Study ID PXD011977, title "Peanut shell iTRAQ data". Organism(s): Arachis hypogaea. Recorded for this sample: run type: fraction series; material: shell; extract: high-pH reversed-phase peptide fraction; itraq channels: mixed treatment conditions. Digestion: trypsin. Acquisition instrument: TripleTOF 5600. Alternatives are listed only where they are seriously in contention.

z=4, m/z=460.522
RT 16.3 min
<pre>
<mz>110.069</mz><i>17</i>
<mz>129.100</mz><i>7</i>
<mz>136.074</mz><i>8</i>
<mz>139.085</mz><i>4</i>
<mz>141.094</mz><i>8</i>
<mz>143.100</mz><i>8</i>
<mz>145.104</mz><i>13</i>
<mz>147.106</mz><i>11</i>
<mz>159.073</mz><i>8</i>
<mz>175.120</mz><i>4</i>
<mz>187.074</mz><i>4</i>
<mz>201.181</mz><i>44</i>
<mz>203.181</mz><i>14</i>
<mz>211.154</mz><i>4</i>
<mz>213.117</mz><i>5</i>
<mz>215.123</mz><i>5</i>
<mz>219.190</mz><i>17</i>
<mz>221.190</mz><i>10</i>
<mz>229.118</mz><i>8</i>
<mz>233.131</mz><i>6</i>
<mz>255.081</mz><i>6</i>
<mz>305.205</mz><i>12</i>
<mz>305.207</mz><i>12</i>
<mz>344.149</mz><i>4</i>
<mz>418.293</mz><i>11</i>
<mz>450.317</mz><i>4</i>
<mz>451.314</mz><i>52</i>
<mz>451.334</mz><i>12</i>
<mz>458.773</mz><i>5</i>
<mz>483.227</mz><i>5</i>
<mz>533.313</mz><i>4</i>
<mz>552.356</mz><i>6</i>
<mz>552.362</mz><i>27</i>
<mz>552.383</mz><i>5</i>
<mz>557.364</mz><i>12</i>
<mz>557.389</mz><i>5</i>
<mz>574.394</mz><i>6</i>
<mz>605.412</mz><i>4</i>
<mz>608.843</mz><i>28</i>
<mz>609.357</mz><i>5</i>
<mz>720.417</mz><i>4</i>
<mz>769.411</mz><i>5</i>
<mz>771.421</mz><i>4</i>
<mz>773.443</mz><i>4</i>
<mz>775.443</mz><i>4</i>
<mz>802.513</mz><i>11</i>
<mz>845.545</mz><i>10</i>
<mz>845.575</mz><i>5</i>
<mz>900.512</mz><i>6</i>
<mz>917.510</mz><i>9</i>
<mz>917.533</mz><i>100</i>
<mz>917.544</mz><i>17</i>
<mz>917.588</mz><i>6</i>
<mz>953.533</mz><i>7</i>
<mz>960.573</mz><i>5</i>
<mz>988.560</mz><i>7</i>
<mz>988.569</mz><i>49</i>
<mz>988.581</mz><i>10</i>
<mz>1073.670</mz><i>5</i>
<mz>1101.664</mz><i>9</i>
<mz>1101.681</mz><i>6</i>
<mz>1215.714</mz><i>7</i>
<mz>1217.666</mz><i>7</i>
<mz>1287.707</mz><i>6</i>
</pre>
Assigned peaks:
229.118 → internal VE
418.293 → b1
451.314 → y1
552.362 → y2
557.364 → b2-NH3
574.394 → b2
608.843 → b8++
720.417 → y4-H2O
802.513 → b4
900.512 → b5-NH3
917.533 → b5
960.573 → a6
988.569 → b6
1101.664 → b7
1287.707 → b9
Best match: [iTRAQ8plex]-LRVEDALN[Deamidated]ATK[iTRAQ8plex]
Confidence: probable, 90%
Chemical formula: C66[13C]14H139N21[15N]2O25 | Neutral mass: 1838.059 Da | Order not fixed by the main ion series: V3-E4